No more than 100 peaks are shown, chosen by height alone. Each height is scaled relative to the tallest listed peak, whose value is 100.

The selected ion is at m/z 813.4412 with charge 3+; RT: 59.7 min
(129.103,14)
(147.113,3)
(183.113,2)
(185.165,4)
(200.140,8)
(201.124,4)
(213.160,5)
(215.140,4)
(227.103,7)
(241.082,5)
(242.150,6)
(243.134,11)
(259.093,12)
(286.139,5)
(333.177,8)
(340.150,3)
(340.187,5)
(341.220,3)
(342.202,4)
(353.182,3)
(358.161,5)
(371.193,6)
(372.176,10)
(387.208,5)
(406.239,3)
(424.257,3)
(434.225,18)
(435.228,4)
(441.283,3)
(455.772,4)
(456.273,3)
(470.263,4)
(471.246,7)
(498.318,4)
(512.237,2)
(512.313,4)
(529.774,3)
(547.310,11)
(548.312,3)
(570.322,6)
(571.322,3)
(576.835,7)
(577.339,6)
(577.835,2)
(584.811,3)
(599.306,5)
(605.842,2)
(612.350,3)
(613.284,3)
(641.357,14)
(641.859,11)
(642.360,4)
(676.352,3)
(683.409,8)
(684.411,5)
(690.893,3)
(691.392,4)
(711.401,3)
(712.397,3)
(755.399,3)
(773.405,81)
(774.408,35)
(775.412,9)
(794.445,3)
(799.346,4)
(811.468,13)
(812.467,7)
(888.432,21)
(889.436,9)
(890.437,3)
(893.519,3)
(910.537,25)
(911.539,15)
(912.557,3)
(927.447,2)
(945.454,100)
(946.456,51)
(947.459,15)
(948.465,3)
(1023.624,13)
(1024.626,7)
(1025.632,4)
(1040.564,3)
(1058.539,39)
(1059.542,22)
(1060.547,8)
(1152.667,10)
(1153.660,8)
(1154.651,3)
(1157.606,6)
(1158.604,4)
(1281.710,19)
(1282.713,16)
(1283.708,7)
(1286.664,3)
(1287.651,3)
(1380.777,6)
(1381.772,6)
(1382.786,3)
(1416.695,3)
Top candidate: AKLQELQVLEEVLGDPELTGEK
Probability: 0.99
Formula: C107H180N26O38
Theoretical neutral mass: 2437.2952 Da
Precursor mass error: +2.7 ppm
Matched intensity: 93%
Cleavages seen: 18 of 21
Protein match: Connector enhancer of kinase suppressor of ras 1 (CNKSR1, Q969H4)
Measured neutral mass: 2437.302 Da
Order not shown by the fragments: A1-K2, L3-Q4, G20-E21
Explained peaks:
  129.103 y1-H2O
  147.113 y1
  183.113 b2-NH3
  185.165 int. VL-CO
  200.140 b2
  213.160 int. VL
  215.140 int. LT
  227.103 int. PE
  241.082 int. EE-H2O
  242.150 int. LQ
  243.134 int. EL
  259.093 int. EE
  286.139 int. LGD
  333.177 y3
  340.150 int. EEV-H2O
  340.187 int. PEL
  341.220 int. LQV
  342.202 int. VLE
  353.182 int. LQE-H2O
  358.161 int. EEV
  371.193 int. LQE
  372.176 int. LEE
  387.208 y7²⁺
  406.239 b7²⁺
  424.257 b4-NH3
  434.225 y4
  435.228 y4+i
  441.283 b4
  455.772 b8²⁺
  456.273 b8²⁺+i
  470.263 int. ELQV
  471.246 int. VLEE
  512.313 b9²⁺
  529.774 y10²⁺
  547.310 y5
  548.312 y5+i
  570.322 b5
  571.322 b5+i
  576.835 b10²⁺
  577.339 b10²⁺+i
  577.835 b10²⁺+2i
  641.357 b11²⁺
  641.859 b11²⁺+i
  642.360 b11²⁺+2i
  676.352 y6
  683.409 b6
  684.411 b6+i
  690.893 b12²⁺
  691.392 b12²⁺+i
  755.399 y7-H2O
  773.405 y7
  774.408 y7+i
  775.412 y7+2i
  794.445 b7-NH3
  811.468 b7
  812.467 b7+i
  888.432 y8
  889.436 y8+i
  890.437 y8+2i
  910.537 b8
  911.539 b8+i
  927.447 y9-H2O
  945.454 y9
  946.456 y9+i
  947.459 y9+2i
  948.465 y9+3i
  1023.624 b9
  1024.626 b9+i
  1025.632 b9+2i
  1058.539 y10
  1059.542 y10+i
  1060.547 y10+2i
  1152.667 b10
  1157.606 y11
  1158.604 y11+i
  1281.710 b11
  1282.713 b11+i
  1283.708 b11+2i
  1380.777 b12
  1381.772 b12+i
  1382.786 b12+2i

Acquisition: The biological source of the sample is Homo sapiens. Protein cleavage by trypsin. Fragmentation | HCD.